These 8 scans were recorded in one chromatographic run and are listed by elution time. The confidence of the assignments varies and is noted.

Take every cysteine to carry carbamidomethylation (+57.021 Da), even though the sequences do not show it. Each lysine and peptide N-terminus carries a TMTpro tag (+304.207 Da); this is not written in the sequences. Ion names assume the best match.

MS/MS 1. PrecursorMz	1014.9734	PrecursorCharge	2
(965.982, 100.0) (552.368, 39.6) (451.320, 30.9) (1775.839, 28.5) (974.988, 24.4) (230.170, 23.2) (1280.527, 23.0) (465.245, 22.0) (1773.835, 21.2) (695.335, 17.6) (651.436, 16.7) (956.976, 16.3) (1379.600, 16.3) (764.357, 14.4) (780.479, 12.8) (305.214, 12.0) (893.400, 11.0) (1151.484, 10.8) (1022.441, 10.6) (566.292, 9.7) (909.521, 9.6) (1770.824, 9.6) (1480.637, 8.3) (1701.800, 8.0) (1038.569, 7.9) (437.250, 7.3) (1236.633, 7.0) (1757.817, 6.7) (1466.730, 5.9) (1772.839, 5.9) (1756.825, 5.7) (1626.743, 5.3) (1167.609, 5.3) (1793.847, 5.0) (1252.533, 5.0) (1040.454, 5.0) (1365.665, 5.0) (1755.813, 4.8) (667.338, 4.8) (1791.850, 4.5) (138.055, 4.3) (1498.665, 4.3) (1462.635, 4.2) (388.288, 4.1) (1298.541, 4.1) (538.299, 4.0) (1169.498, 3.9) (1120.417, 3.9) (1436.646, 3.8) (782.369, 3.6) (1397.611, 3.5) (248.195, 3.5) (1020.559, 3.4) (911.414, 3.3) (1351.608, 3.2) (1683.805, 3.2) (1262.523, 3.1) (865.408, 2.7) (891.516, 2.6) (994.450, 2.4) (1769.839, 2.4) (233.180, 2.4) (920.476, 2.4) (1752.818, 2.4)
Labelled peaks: {"y1 +K": 451.32, "y2 +T": 552.37, "y3 +V": 651.44, "y4 +E": 780.48, "y5 +E": 909.52, "y6 +E": 1038.57, "y7 +E": 1167.61, "b1 +C": 465.25, "b2 +T": 566.29, "b3 +E": 695.34, "b6 +S[+79.9663]EE": 1120.42, "y5-18": 891.52, "y6-18": 1020.56, "y8-98": 1236.63, "y9-98": 1365.67, "y10-98": 1466.73, "b4-98": 764.36, "b5-98": 893.40, "b6-98": 1022.44, "b7-98": 1151.48, "b8-98": 1280.53, "b9-98": 1379.60, "b10-98": 1480.64, "a1": 437.25, "a2": 538.30, "a3": 667.34, "parent-98^2": 965.98, "intact tag": 305.21}
Sequences that fit:
1. CTES[+79.9663]EEEEVTK | 99%
Modified residues: phosphorylation on S4; Theoretical neutral mass: 2027.9256 Da; Matched intensity: 63%; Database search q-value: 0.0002; Protein's organism: Homo sapiens

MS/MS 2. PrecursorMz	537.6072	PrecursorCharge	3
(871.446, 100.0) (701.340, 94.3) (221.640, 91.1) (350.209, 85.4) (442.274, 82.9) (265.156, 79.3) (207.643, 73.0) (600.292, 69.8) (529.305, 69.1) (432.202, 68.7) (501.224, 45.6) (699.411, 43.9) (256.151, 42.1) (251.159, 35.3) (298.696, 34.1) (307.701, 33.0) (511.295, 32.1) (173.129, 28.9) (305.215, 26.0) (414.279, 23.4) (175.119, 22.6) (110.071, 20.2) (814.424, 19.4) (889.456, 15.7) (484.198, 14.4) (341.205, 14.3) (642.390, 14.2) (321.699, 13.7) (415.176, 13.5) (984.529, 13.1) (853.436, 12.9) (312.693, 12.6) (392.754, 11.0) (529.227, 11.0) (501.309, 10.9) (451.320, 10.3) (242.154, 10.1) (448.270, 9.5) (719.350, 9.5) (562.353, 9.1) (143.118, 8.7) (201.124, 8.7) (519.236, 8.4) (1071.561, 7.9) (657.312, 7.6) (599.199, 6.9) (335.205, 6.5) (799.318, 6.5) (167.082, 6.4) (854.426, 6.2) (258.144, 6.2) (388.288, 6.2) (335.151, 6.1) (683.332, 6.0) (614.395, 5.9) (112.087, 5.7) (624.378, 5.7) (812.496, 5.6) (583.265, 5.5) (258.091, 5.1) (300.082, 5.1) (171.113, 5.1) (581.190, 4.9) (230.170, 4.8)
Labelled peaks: {"y1 +R": 175.12, "y2 +C": 335.15, "y3 +P": 432.20, "y4 +S[+79.9663]": 599.20, "y6 +TV": 799.32, "b1 +H": 442.27, "b1^2": 221.64, "b2 +S": 529.31, "b2^2": 265.16, "b3 +L": 642.39, "b3^2": 321.70, "b4 +G": 699.41, "b4^2": 350.21, "b5 +L": 812.50, "y3-17": 415.18, "y4-98": 501.22, "y4-18": 581.19, "y5-98": 600.29, "y6-98": 701.34, "y7-98": 814.42, "y8-98": 871.45, "y9-98": 984.53, "y10-98": 1071.56, "b2-18": 511.30, "b2-18^2": 256.15, "b3-18": 624.38, "b3-18^2": 312.69, "b4-18^2": 341.21, "b6-18^2": 448.27, "a1": 414.28, "a2": 501.31, "a3": 614.40, "int LG-28": 143.12, "int LG": 171.11, "int SL-28": 173.13, "int SL": 201.12, "int PC": 258.09, "int SLG": 258.14, "imm(H)": 110.07, "imm(R-17)": 112.09, "intact tag": 305.22}
Sequences that fit:
1. HSLGLTVS[+79.9663]PCR | 99%
Modified residues: phosphorylation on S8; Theoretical neutral mass: 1609.7972 Da; Matched intensity: 78%; Protein's organism: Homo sapiens

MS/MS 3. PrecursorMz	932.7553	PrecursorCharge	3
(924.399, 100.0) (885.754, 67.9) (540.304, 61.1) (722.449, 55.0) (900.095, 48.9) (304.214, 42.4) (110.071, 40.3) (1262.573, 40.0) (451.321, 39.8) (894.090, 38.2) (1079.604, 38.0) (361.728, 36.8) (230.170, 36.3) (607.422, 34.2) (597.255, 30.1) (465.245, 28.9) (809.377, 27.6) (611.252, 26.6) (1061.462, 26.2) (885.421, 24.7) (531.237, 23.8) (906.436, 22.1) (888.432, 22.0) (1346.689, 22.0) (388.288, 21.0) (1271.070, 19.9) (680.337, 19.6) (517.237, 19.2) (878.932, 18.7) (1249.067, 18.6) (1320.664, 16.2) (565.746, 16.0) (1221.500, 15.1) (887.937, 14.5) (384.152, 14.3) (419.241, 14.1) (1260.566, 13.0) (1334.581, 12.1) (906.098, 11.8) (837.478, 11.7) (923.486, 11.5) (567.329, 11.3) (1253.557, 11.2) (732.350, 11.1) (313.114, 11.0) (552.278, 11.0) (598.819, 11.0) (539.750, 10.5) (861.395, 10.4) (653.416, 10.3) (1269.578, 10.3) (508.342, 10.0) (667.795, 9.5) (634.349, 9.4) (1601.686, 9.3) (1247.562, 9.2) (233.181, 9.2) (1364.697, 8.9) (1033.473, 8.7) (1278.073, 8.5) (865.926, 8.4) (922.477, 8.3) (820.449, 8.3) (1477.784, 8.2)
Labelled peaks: {"y1 +K": 451.32, "y2 +R": 607.42, "y2^2": 304.21, "y3 +D": 722.45, "y3^2": 361.73, "y4 +D": 837.48, "y4^2": 419.24, "y6 +LE": 1079.60, "y6^2": 540.30, "b1 +C": 465.25, "b2 +S": 552.28, "b3 +Q": 680.34, "b4 +E": 809.38, "b5 +D": 924.40, "b6 +H": 1061.46, "b6^2": 531.24, "b7 +C": 1221.50, "b7^2": 611.25, "b8 +L": 1334.58, "b8^2": 667.80, "y4-17": 820.45, "y9-98": 1364.70, "y10-98": 1477.78, "y12-98^2": 887.94, "a6": 1033.47, "parent-98^3": 900.10, "imm(H)": 110.07, "y12-98^2 iso1": 888.43}
Sequences that fit:
1. CSQEDHCLTS[+79.9663]DLEDDRK | 85%
2. CSQEDHCLT[+79.9663]SDLEDDRK | 15%
Localization is not certain.
Modified residues: phosphorylation on S10; Theoretical neutral mass: 2795.2389 Da; Matched intensity: 56%; Protein's organism: Homo sapiens

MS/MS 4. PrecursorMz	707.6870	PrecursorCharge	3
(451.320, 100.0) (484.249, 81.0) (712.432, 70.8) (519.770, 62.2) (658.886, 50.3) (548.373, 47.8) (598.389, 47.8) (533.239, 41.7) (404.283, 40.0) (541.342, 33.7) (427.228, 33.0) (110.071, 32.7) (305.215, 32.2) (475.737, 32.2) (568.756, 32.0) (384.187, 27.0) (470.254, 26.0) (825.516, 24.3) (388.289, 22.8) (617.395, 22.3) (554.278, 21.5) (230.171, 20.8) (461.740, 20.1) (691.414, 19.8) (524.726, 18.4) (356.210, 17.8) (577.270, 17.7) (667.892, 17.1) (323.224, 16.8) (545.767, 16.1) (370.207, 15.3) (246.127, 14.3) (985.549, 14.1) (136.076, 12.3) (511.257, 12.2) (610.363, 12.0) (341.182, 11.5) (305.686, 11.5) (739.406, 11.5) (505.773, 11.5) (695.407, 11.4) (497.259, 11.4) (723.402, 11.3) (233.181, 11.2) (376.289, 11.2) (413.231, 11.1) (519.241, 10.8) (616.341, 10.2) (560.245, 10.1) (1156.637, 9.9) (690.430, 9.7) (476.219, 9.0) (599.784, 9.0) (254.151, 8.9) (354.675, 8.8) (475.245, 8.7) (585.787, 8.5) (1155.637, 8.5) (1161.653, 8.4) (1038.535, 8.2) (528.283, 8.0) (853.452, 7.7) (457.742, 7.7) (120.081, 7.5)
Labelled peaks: {"y1 +K": 451.32, "y2 +F": 598.39, "y3 +N": 712.43, "y4 +I": 825.52, "y5 +C": 985.55, "b1 +V": 404.28, "b2 +H": 541.34, "b3^2 +S[+79.9663]": 354.68, "b5^2 +EN": 476.22, "b6^2 +N": 533.24, "b7^2 +A": 568.76, "y3-17": 695.41, "b3-98": 610.36, "b3-98^2": 305.69, "b4-98": 739.41, "b4-98^2": 370.21, "b5-98": 853.45, "b5-98^2": 427.23, "b6-98^2": 484.25, "b6-17^2": 524.73, "b7-98": 1038.54, "b7-98^2": 519.77, "b7-17^2": 560.25, "b8-98^2": 599.78, "a1": 376.29, "imm(H)": 110.07, "imm(F)": 120.08, "intact tag": 305.22}
Sequences that fit:
1. VHS[+79.9663]ENNACINFK | 99%
Modified residues: phosphorylation on S3; Theoretical neutral mass: 2120.0371 Da; Matched intensity: 57%; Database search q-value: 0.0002; Protein's organism: Homo sapiens

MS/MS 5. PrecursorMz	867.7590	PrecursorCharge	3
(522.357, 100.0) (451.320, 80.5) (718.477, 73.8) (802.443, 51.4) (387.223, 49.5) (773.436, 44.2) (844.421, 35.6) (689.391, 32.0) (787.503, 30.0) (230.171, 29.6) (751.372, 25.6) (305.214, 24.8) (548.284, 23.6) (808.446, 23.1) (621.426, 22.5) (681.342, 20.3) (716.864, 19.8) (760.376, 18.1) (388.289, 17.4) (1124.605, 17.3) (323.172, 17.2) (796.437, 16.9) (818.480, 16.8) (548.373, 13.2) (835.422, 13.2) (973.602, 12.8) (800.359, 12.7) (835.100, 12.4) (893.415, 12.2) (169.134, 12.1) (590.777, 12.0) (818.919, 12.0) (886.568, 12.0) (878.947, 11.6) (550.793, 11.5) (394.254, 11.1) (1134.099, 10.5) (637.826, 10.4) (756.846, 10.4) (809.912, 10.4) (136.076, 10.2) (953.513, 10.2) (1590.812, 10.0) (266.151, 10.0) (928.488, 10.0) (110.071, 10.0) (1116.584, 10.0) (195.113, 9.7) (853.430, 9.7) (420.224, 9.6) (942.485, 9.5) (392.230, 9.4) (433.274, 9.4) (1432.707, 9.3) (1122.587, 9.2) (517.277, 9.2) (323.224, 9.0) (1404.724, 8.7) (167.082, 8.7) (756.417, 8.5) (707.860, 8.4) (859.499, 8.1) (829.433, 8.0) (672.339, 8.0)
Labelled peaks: {"y1 +K": 451.32, "y2 +A": 522.36, "y3 +V": 621.43, "y4 +P": 718.48, "y5-98": 787.50, "y5-98^2": 394.25, "y6-98": 886.57, "y7-98": 973.60, "y8-18": 1124.61, "b4-98": 773.44, "b4-98^2": 387.22, "b7-98^2": 550.79, "b7-18^2": 590.78, "b9-98^2": 637.83, "b10-98^2": 681.34, "b11-98": 1432.71, "b11-98^2": 716.86, "b11-18^2": 756.85, "b12-98^2": 760.38, "b12-18^2": 800.36, "b13-98^2": 809.91, "b14-98^2": 893.42, "parent-98^3": 835.10, "intact tag": 305.21}
Sequences that fit:
1. GRWS[+79.9663]PTESSSASVS[+79.9663]PVAK | 99%
Modified residues: phosphorylation on S4 and phosphorylation on S14; Theoretical neutral mass: 2600.2534 Da; Matched intensity: 53%; Protein's organism: Homo sapiens

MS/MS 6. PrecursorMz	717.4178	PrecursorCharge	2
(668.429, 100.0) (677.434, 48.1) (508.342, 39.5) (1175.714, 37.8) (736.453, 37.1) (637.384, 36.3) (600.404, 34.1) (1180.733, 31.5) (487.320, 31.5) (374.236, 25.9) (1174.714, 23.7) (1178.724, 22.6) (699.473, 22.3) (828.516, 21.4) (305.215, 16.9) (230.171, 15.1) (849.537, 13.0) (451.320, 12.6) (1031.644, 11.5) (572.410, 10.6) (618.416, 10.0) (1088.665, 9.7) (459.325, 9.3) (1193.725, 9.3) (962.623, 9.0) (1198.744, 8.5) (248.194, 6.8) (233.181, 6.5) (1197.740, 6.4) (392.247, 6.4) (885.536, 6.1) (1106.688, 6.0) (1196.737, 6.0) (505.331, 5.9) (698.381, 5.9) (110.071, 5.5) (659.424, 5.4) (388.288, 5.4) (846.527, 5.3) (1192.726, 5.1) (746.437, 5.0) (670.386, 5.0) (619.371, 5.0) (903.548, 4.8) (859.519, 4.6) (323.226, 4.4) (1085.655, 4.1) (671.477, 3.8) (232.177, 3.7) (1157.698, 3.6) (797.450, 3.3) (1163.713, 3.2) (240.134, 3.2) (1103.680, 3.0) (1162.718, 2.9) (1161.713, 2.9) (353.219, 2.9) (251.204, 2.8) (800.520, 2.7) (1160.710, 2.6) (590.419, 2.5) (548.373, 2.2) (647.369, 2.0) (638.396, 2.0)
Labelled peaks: {"y1 +K": 451.32, "y2 +G": 508.34, "y3 +E": 637.38, "y4 +V": 736.45, "y5 +I": 849.54, "y6 +L": 962.62, "b3 +S[+79.9663]LI": 698.38, "b4 +V": 797.45, "y3-18": 619.37, "b2-98": 487.32, "b3-98": 600.40, "b4-98": 699.47, "b5-98": 828.52, "b6-98": 885.54, "a3": 670.39, "parent-98^2": 668.43, "intact tag": 305.22}
Sequences that fit:
1. S[+79.9663]LIVEGK | 90%
2. S[+79.9663]ILVEGK | 5%
The sequence fits with Ile and with Leu.
Modified residues: phosphorylation on S1; Theoretical neutral mass: 1432.8188 Da; Matched intensity: 49%; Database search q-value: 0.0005

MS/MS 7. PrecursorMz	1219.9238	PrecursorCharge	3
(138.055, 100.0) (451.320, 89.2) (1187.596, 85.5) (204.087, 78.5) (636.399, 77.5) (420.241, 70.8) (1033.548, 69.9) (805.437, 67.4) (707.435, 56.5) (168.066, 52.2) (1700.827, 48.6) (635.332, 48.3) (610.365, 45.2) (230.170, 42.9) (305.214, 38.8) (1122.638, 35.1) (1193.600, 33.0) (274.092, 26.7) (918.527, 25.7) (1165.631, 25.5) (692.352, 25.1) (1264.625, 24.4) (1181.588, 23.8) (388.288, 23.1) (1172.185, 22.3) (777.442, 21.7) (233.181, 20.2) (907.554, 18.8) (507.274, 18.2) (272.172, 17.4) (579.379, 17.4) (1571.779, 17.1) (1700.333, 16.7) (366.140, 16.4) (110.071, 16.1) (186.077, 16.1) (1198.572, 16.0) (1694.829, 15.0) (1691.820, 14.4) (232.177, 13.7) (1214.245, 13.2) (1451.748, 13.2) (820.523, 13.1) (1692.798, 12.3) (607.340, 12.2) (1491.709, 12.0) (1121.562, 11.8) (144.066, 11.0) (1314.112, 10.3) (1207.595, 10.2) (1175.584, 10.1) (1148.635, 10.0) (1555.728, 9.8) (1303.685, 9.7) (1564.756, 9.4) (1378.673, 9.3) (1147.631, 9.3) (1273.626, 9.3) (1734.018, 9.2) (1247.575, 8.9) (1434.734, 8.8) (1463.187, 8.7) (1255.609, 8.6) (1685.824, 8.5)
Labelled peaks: {"y1 +K": 451.32, "y2 +Q": 579.38, "y3 +G": 636.40, "y4 +A": 707.44, "y5 +L": 820.52, "y6 +S": 907.55, "y8 +EE": 1165.63, "b1 +D": 420.24, "b2 +S": 507.27, "b3 +Q": 635.33, "b4 +G": 692.35, "b5 +L": 805.44, "b6 +L": 918.53, "b7 +D": 1033.55, "b11": 1451.75, "y8-18": 1147.63, "a3": 607.34, "a5": 777.44, "parent-17^3": 1214.25, "intact tag": 305.21, "y8-18 iso1": 1148.64}
Sequences that fit:
1. DSQGLLDSSLMASGTAS[+79.9663]RSEDEESLAGQK | 25%
2. DSQGLLDSSLMASGTASRS[+79.9663]EDEESLAGQK | 25%
3. DSQGLLDSSLMAS[+79.9663]GTASRSEDEESLAGQK | 25%
4. DSQGLLDSSLMASGT[+79.9663]ASRSEDEESLAGQK | 10%
Localization is not certain.
Protein's organism: Homo sapiens

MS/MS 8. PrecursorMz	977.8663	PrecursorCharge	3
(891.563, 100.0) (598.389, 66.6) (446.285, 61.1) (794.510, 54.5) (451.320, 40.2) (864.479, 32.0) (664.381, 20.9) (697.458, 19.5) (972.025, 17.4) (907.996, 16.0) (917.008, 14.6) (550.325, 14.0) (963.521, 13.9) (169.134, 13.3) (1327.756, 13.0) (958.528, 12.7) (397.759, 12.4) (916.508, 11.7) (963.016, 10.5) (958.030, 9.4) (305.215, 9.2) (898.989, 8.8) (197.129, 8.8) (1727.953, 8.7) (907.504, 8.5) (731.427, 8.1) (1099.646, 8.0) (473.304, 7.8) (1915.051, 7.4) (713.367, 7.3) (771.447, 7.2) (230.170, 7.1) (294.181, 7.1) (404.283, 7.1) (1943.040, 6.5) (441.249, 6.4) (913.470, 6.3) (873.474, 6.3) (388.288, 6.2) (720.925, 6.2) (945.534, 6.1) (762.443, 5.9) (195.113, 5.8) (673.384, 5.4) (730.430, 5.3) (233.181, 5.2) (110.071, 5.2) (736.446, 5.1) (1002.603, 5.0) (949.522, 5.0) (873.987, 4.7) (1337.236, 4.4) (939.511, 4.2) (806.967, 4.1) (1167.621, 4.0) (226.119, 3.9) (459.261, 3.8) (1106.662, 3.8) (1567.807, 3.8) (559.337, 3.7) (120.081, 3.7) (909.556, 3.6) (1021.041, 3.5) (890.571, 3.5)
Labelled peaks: {"y1 +K": 451.32, "y2 +F": 598.39, "y3 +V": 697.46, "y4 +P": 794.51, "y4^2": 397.76, "y5 +P": 891.56, "y5^2": 446.29, "y7 +SQ": 1106.66, "b1 +V": 404.28, "b9^2": 713.37, "b13^2": 913.47, "y6-17": 1002.60, "b2-98": 473.30, "b7-98": 1099.65, "b7-98^2": 550.33, "b9-98": 1327.76, "b9-98^2": 664.38, "b10-98^2": 720.93, "b11-98^2": 771.45, "b12-98^2": 806.97, "b13-98": 1727.95, "b13-98^2": 864.48, "b14-98^2": 908.00, "b15-98": 1943.04, "b15-98^2": 972.03, "int PV-28": 169.13, "int PP": 195.11, "int PV": 197.13, "int QP": 226.12, "int PPV": 294.18, "int PPVF": 441.25, "imm(F)": 120.08, "intact tag": 305.22}
Sequences that fit:
1. VS[+79.9663]LERLDLDLTADSQPPVFK | 99%
Modified residues: phosphorylation on S2; Theoretical neutral mass: 2930.5651 Da; Matched intensity: 74%; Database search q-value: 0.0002; Protein's organism: Homo sapiens

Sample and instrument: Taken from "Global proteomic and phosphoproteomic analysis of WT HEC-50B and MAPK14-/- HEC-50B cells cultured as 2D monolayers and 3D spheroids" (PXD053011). The specimen is from Homo sapiens. Conditions of this sample: strain: HEC-50B; material: cells; time: 12 days culture; extract: phosphopeptides (Fe-NTA enrichment); mixed conditions: wild type and MAPK14 knockout, 2D monolayer and 3D spheroid; fraction: 3. Digestion of the proteins employed trypsin. Instrument: Orbitrap Exploris 480 (fragmentation by HCD).